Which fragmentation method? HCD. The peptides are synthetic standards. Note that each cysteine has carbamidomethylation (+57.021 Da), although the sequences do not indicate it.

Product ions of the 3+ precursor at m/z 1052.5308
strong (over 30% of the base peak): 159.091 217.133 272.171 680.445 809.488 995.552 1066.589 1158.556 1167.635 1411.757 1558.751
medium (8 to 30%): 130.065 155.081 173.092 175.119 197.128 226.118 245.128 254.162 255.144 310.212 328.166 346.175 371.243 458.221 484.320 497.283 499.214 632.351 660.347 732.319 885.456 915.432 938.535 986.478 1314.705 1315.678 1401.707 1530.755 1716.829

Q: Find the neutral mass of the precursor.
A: 3154.571 Da, i.e. (m/z − 1.00728) × 3.

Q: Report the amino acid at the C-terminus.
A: R = arginine.

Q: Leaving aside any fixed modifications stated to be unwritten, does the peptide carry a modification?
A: No.

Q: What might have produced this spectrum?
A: ATAPRYPQTGDLSAEWPFTAGEEPVLVPR, 99%

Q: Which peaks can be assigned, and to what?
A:
1411.757 → y13
159.091 → W immonium
680.445 → y6
995.552 → y9
272.171 → y2
1158.556 → b11
217.133 → internal-PF-28
1066.589 → y10
1558.751 → b15
1167.635 → y11
809.488 → y7
245.128 → internal-PF
1530.755 → a15
1314.705 → y12
328.166 → internal-PFT-18
226.118 → b3-18
310.212 → internal-PVL
346.175 → internal-PFT
255.144 → y2-17
371.243 → y3
175.119 → y1
885.456 → b8
155.081 → b2-18
660.347 → b6
497.283 → b5
173.092 → b2
484.320 → y4
197.128 → internal-PV
938.535 → y8
499.214 → internal-PQTGD
632.351 → a6
254.162 → y2-18

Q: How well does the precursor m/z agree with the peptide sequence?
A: Calculated m/z 1052.5314 implies an error of -0.6 ppm.